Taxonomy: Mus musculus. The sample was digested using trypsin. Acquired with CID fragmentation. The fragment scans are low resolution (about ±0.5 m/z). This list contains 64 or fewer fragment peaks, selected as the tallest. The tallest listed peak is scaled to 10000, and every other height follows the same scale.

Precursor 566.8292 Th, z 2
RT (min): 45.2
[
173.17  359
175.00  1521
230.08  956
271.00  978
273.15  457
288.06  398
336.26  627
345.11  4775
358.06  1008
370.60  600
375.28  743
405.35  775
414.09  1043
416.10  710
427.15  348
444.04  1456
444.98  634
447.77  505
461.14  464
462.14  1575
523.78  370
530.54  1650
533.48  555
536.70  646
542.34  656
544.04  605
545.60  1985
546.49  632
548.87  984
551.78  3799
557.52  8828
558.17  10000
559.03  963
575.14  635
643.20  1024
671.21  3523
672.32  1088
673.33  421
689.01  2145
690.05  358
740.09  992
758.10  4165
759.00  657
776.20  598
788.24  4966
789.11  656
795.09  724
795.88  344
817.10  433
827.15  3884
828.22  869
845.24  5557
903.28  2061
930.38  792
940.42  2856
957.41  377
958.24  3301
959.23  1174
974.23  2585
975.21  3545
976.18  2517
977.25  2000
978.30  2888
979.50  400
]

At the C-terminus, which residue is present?
Arginine, symbol R.

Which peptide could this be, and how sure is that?
1. [TMT6plex]-DVNLSSLR, 99%

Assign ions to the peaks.
557.52: parent-H2O++ | 845.24: b6 | 788.24: y7 | 345.11: b1 or y6++ | 758.10: b5 | 827.15: b6-H2O | 671.21: b4 | 958.24: b7 | 940.42: b7-H2O | 689.01: y6 | 462.14: y4 | 175.00: y1 | 444.04: b2 | 959.23: b7 13C | 672.32: b4 13C | 643.20: a4 | 358.06: y3-NH3 | 740.09: b5-H2O | 271.00: y2-NH3 | 930.38: a7 | 416.10: a2 | 759.00: b5 13C | 789.11: y7 13C | 575.14: y5 | 288.06: y2 | 690.05: y6 13C

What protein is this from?
Disco interacting protein 2 homolog C (Dip2c, E9PWR4), residues 608 to 615.

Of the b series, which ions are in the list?
b2, b4, b5, b6 and b7.